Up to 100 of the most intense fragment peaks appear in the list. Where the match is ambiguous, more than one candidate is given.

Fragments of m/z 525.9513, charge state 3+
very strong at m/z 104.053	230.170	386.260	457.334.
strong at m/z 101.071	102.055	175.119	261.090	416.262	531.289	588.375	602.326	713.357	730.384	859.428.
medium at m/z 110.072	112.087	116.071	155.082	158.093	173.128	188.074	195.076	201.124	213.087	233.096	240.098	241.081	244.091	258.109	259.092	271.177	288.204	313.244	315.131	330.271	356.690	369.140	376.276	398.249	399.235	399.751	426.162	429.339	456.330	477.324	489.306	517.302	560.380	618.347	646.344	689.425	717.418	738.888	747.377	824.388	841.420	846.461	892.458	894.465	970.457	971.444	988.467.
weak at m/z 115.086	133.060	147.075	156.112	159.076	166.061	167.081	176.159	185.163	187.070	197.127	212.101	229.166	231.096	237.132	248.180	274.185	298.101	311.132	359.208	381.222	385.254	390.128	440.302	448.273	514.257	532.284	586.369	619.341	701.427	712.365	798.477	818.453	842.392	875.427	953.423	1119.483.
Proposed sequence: VK[+229.1629]MEEQADQIR - 99%
Formula: C63[13C]4H115N18[15N]O22S; Monoisotopic mass: 1574.8289 Da; Precursor mass error: +2.0 ppm; Intensity explained: 69%; Stretches of unproven order: none
Ion assignments: 101.071: imm(Q) | 102.055: imm(E) | 104.053: imm(M) | 112.087: imm(R-17) | 158.093: y1-17 | 159.076: int AD-28 | 175.119: y1 | 187.070: int AD | 230.170: whole tag | 231.096: int EE-28 | 233.096: int ME-28 | 240.098: int EQ-18 | 241.081: int EE-18 | 244.091: int DQ | 258.109: int EQ | 259.092: int EE | 261.090: int ME | 271.177: y2-17 | 288.204: y2 | 315.131: int QAD | 356.690: y6-18(2+) | 359.208: b4(2+) | 398.249: y3-18 | 399.235: y3-17 | 416.262: y3 | 429.339: a2 | 440.302: b2-17 | 457.334: b2 | 489.306: int K[+229.1629]M | 514.257: y4-17 | 531.289: y4 | 560.380: a3 | 588.375: b3 | 602.326: y5 | 618.347: int K[+229.1629]ME | 689.425: a4 | 713.357: y6-17 | 717.418: b4 | 730.384: y6 | 738.888: y10(2+) | 841.420: y7-18 | 846.461: b5 | 859.428: y7 | 970.457: y8-18 | 971.444: y8-17 | 988.467: y8

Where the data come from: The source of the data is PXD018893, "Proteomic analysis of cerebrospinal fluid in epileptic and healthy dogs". Sample organism: Canis lupus familiaris. Sample conditions: material: cerebrospinal fluid. The protease here was trypsin. Data were collected on Q Exactive Plus.